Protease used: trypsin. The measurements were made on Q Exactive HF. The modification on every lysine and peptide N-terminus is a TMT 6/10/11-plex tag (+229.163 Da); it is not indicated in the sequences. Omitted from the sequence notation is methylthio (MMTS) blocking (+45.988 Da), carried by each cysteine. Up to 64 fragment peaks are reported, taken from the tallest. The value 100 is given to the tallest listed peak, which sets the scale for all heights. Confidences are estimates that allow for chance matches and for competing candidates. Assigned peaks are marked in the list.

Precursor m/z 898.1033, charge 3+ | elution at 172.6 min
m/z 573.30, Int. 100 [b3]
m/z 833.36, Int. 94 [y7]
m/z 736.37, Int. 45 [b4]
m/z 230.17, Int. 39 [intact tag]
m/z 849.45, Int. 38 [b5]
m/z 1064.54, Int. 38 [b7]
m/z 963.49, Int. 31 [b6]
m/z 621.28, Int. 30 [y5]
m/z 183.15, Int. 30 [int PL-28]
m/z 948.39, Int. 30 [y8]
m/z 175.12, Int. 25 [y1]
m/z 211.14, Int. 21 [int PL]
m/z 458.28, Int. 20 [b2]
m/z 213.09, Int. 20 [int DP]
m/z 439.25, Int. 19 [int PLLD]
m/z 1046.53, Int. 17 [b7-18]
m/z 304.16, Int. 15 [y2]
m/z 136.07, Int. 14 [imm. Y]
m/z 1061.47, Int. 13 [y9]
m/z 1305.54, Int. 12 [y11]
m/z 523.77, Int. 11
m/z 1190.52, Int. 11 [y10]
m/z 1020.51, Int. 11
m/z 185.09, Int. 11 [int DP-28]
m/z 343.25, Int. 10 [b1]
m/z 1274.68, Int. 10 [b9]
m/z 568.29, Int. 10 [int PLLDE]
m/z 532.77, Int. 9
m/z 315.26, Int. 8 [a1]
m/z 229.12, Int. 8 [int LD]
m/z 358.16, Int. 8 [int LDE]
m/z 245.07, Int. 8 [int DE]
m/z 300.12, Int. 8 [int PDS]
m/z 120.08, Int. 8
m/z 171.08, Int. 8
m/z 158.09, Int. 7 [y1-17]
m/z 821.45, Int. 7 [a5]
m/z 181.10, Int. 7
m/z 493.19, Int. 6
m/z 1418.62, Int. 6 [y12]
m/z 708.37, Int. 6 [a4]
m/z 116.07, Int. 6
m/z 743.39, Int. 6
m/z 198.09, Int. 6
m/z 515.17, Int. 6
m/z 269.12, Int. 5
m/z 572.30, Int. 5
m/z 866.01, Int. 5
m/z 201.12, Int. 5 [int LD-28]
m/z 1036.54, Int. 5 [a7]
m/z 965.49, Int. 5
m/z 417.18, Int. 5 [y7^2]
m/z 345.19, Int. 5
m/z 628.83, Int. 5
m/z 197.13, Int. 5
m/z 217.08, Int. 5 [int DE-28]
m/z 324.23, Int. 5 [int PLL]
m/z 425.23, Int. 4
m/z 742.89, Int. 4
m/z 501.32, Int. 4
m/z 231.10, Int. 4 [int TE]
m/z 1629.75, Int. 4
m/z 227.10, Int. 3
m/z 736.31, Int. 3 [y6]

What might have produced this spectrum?
LDDYLNTPLLDEIDPDSTEER
P(correct): 0.99
Next best: none found

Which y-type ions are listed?
y1, y2, y5, y6, y7, y8, y9, y10, y11 and y12.

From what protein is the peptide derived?
Chloride intracellular channel protein 2 (Clic2, Q5M883, Rattus norvegicus), residues 146 to 166.

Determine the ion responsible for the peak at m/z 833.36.
m/z 833.36 is labelled y7, which refers to the last 7 residues (PDSTEER), charge 1+.

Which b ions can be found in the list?
b1, b2, b3, b4, b5, b6, b7 and b9.